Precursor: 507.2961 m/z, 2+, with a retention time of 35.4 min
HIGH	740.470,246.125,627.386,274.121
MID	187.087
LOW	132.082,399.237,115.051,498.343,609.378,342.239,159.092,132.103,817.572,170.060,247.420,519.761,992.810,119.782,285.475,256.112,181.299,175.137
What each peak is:
mz,ion
132.103,y1 +L
342.239,y3 +PL
498.343,y4 +R
627.386,y5 +E
740.470,y6 +L
274.121,b2 +SW
609.378,y5-H2O
256.112,b2-H2O
246.125,a2
399.237,internal-LER
159.092,immonium W
Peptide call: SWLERPLL
Probability correct: 99%
Theoretical neutral mass: 1012.5706 Da; Intensity explained: 82%; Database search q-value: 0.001; Termini: one end was not made by the enzyme; Order not shown by the fragments: S1-W2, P6-L7

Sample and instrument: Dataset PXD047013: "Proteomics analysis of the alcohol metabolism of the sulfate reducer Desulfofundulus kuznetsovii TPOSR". The sample analysed here came from Desulfofundulus sp. TPOSR. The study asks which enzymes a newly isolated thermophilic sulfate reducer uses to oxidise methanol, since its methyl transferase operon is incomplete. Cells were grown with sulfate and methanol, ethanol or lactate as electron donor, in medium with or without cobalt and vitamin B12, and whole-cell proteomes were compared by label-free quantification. Sample details: strain: TPOSR (DSM 110707); genome: GCF_011393055.1; material: cells; time: mid-exponential phase. Protease used: trypsin. Spectra were acquired by HCD fragmentation; the instrument was Orbitrap Exploris 480.